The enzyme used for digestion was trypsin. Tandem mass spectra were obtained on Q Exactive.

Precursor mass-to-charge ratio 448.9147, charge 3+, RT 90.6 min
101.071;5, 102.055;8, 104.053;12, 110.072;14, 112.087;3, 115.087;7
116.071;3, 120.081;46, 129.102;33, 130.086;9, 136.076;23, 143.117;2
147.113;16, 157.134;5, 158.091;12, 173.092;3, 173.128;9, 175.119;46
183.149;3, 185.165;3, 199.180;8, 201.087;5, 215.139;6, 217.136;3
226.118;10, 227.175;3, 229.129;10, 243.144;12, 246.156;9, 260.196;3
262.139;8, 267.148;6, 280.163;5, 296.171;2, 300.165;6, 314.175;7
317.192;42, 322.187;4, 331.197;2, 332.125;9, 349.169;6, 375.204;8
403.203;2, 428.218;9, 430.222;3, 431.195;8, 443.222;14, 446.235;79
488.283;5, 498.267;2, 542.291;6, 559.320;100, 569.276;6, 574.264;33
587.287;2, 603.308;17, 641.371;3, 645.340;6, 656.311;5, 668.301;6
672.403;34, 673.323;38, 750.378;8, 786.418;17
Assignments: y1+ +R = 175.119 | y2+ +A = 246.156 | y3+ +A = 317.192 | y4+ +E = 446.235 | y5+ +L = 559.320 | y5++ = 280.163 | y6+ +I = 672.403 | b2+ +NK = 243.144 | b4+ +AE = 443.222 | b5+ +M = 574.264 | b7+ +VI = 786.418 | y1-NH3+ = 158.091 | y2-NH3+ = 229.129 | y3-NH3+ = 300.165 | y5-NH3+ = 542.291 | b2-NH3+ = 226.118 | b3-H2O+ = 296.171 | b6-NH3+ = 656.311 | AE-CO internal = 173.092 | IL-CO internal = 199.180 | AE internal = 201.087 | IL internal = 227.175 | AEM internal = 332.125 | AEMV internal = 431.195 | E immonium = 102.055 | M immonium = 104.053 | R-NH3 immonium = 112.087
Sequences that fit: {"NKAEMVILEAAR": "99%"}
Calculated mass: 1343.7231 Da | Precursor error: -0.6 ppm | Intensity explained: 60% | Bond coverage: 9 of 11 | Measured neutral mass: 1343.722 Da